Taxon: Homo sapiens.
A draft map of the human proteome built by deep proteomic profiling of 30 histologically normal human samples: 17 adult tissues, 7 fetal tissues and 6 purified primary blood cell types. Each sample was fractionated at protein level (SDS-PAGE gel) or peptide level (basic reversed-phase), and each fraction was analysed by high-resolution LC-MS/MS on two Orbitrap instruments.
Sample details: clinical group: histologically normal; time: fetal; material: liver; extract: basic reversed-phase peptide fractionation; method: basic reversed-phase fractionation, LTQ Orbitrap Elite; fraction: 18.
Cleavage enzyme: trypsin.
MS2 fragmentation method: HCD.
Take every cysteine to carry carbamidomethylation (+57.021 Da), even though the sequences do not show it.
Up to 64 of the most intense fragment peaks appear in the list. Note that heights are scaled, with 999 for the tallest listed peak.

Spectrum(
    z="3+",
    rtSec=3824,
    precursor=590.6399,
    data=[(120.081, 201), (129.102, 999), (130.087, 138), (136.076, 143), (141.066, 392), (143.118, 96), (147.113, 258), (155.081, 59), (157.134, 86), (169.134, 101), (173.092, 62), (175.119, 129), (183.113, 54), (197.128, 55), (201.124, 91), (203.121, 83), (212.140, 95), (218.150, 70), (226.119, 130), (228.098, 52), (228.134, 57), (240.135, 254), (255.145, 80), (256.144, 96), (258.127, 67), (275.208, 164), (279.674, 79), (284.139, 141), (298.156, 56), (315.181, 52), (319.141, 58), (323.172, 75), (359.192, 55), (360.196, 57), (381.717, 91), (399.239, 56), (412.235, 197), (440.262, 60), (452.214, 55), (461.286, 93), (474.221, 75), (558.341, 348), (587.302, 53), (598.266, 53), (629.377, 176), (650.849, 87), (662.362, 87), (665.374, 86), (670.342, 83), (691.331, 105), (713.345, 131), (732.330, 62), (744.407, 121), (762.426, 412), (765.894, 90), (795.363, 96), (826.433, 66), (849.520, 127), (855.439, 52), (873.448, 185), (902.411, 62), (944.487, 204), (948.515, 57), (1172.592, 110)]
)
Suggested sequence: [Carbamyl]-PVTEKDLAEDAPWKK
P(correct): 0.99
Mods: carbamylation on the N-terminus | Calculated monoisotopic mass: 1768.8996 Da | Cleavages seen: 13 of 14 | Protein match: Filamin-B (FLNB, O75369) | Taxon: Homo sapiens | Residues the ladder does not order: T3-E4
Peak labels: 129.10 is y(1)-H2O | 130.09 is y(1)-NH3 | 141.07 is b(1) | 147.11 is y(1) | 183.11 is internal VT-H2O | 201.12 is internal VT | 212.14 is a(2) | 240.14 is b(2) | 256.14 is internal PW-CO | 275.21 is y(2) | 279.67 is y(4) 2+ | 284.14 is internal PW | 315.18 is internal WK | 323.17 is b(3)-H2O | 359.19 is internal TEK | 412.24 is internal PWK | 452.21 is b(4)-H2O | 461.29 is y(3) | 474.22 is internal TEKD | 558.34 is y(4) | 629.38 is y(5) | 650.85 is y(11) 2+ | 713.35 is b(6) | 744.41 is y(6) | 765.89 is y(13) 2+ | 826.43 is b(7) | 855.44 is y(7)-H2O | 873.45 is y(7) | 944.49 is y(8) | 1172.59 is y(10)